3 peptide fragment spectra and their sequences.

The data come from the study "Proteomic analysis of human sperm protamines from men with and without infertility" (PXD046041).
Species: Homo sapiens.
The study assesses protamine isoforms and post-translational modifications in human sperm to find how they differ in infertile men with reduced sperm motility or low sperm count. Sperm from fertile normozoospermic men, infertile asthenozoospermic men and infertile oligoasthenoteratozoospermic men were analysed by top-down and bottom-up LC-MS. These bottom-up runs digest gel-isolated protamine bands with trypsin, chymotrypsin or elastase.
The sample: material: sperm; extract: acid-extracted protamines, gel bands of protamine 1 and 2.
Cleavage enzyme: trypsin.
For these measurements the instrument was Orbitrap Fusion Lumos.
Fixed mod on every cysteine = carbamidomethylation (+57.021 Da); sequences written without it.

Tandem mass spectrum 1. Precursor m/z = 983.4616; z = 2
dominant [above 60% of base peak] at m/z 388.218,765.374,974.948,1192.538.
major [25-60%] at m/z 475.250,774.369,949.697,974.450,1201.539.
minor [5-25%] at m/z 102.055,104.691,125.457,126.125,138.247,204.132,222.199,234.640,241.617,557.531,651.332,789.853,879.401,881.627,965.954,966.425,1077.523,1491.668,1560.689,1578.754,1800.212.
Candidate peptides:
- AHRGTQNPSQDQGNSPSGK, probability 90%
Neutral mass: 1964.909 Da
Peak identities: 974.948 is precursor-NH3^2+ | 388.218 is y4 | 765.374 is b7 | 1192.538 is b11 | 1201.539 is y12 | 475.250 is y5 | 974.450 is precursor-H2O^2+ | 774.369 is y8 | 789.853 is b15^2+ | 879.401 is y17^2+ | 1491.668 is b14 | 1077.523 is b10 | 1560.689 is b15-H2O | 651.332 is b6 | 204.132 is y2

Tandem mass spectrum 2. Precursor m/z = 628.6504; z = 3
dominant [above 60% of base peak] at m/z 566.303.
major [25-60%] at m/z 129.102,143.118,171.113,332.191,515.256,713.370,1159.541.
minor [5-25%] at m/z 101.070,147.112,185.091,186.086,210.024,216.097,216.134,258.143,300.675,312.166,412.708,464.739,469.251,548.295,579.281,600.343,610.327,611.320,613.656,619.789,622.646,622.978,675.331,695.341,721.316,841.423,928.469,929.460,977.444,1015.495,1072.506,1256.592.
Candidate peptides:
- GGSKGQLPSGSSQFPHGQK, probability 99%
Neutral mass: 1882.929 Da
Peak identities: 566.303 is y5 | 332.191 is y3 | 515.256 is b6 | 713.370 is y6 | 129.102 is y1-H2O | 1159.541 is y11 | 1072.506 is y10 | 611.320 is b7-NH3 | 469.251 is y4 | 928.469 is y8 | 622.978 is precursor-NH3^3+ | 1256.592 is y12 | 147.112 is y1 | 186.086 is internal GQ | 619.789 is y12-H2O^2+ | 216.097 is internal SQ | 185.091 is internal PS | 610.327 is b7-H2O | 1015.495 is y9 | 258.143 is y2-NH3 | 841.423 is y7 | 101.070 is Q immonium | 622.646 is precursor-H2O^3+ | 464.739 is y8^2+ | 216.134 is internal SK | 312.166 is b4-H2O | 412.708 is y7-NH3^2+

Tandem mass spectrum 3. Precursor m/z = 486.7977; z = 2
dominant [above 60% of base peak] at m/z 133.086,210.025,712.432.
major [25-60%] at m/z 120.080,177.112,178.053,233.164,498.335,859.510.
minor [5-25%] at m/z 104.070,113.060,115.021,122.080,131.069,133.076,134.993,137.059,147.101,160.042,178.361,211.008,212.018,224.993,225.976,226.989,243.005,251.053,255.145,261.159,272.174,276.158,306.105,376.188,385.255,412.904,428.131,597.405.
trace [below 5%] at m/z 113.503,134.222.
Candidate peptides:
- IFDVLLPR, probability 99%
Neutral mass: 971.581 Da
Peak identities: 712.432 is y6 | 233.164 is a2 | 120.080 is F immonium | 859.510 is y7 | 498.335 is y4 | 597.405 is y5 | 385.255 is y3 | 261.159 is b2 | 272.174 is y2 | 376.188 is b3 | 255.145 is y2-NH3